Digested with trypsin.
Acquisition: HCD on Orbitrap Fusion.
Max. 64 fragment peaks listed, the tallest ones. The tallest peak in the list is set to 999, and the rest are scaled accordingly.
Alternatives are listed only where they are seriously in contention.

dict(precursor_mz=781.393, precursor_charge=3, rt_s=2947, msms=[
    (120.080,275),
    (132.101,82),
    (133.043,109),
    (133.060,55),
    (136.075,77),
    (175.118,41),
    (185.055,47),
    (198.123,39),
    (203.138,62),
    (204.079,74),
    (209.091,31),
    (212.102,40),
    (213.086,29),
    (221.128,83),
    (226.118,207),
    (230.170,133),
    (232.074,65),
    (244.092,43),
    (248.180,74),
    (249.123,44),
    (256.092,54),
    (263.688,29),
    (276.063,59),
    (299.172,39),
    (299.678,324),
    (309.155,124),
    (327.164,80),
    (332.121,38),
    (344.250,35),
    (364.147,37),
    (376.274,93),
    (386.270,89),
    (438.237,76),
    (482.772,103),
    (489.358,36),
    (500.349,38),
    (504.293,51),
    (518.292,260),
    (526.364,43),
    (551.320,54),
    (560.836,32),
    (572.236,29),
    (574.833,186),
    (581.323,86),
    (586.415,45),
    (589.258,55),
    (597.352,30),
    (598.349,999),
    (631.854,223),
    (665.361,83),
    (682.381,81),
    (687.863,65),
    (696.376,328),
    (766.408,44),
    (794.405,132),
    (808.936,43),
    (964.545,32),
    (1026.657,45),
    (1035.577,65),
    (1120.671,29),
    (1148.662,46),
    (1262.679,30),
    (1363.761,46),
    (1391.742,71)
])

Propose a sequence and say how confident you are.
{"(+229.16)-RPDPPTAALNEPQTFDC(+57.02)AL": 0.99}

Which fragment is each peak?
imm. F at 120.080; y1 at 132.101; imm. C(cam) at 133.043; PQ-CO internal at 198.123; y2 at 203.138; C(+57.02)A-CO internal at 204.079; PD internal at 213.086; TF-CO internal at 221.128; PQ internal at 226.118; tag ion at 230.170; C(+57.02)A internal at 232.074; NE internal at 244.092; TF internal at 249.123; DC(+57.02) internal at 276.063; ALN internal at 299.172; b3++ at 299.678; PQT-H2O internal at 309.155; PQT internal at 327.164; TFD internal at 364.147; b1 at 386.270; PPTAA internal at 438.237; b7++ at 482.772; b8++ at 518.292; PPTAAL internal at 551.320; b9++ at 574.833; b3-NH3 at 581.323; PQTFD internal at 589.258; b3 at 598.349; b10++ at 631.854; b11-NH3++ at 687.863; b11++ at 696.376; b13++ at 808.936; b7 at 964.545; b8 at 1035.577; a9 at 1120.671; b9 at 1148.662; b11 at 1391.742

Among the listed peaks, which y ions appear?
y1 and y2.